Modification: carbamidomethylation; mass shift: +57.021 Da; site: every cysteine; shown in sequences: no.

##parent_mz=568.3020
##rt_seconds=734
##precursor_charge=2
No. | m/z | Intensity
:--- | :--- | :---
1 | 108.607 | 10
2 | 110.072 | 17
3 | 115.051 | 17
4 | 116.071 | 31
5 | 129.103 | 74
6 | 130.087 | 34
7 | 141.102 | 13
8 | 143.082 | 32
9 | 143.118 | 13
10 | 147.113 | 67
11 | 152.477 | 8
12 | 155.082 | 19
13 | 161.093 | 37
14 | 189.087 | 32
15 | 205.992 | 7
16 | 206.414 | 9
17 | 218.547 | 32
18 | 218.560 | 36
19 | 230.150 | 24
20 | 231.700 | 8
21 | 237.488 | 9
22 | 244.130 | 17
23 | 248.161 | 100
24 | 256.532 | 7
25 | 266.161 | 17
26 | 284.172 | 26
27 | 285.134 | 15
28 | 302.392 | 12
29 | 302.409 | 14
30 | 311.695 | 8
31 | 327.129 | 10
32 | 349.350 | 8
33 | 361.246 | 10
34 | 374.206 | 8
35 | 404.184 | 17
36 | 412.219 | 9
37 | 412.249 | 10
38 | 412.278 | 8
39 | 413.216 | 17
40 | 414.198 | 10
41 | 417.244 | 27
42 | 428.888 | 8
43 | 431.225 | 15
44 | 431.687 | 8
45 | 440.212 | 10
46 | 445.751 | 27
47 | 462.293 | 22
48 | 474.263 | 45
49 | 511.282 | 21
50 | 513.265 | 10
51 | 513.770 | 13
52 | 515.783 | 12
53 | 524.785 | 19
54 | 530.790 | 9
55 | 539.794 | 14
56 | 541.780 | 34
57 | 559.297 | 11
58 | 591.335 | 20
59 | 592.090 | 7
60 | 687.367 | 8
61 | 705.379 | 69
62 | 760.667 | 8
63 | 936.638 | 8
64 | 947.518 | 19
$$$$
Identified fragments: y1 (147.11); y2 (248.16); y3 (361.25); y4 (462.29); y5 (591.34); y6 (705.38); y7 (947.52); y7²⁺ (474.26); y8²⁺ (524.79); b2 (189.09); b3 (431.23); y1-H2O (129.10); y1-NH3 (130.09); y2-H2O (230.15); y6-H2O (687.37); y8-H2O²⁺ (515.78); b3-H2O (413.22); b3-NH3 (414.20); a2 (161.09); prec-H2O²⁺ (559.30)
Potential peptides: {"STK(gg)NETITK": "99%"}
Calculated mass: 1134.5881 Da | Explained intensity: 50% | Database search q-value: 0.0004 | Source protein: THO complex subunit 2 (THOC2, Q8NI27) | Location: 968-976

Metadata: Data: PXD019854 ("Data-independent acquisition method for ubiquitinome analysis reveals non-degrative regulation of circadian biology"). Taxon: Homo sapiens. Lysis in SDC buffer, reduction/alkylation, trypsin/LysC digestion; basic reversed-phase fractionation into 96 fractions concatenated into pools; K-ε-GG antibody diGly enrichment; nanoLC (50 cm C18) on Q Exactive HF-X, DDA Top12 HCD for library. Conditions of this sample: strain: U2OS; material: cells; treatment: MG132 (proteasome inhibitor); dose: 10 µM; time: 4 h; medium: DMEM with 10% fetal bovine serum; extract: diGly (K-ε-GG) antibody enrichment; fraction: pool P1. Protein digestion was performed with trypsin. The data were collected using HCD fragmentation.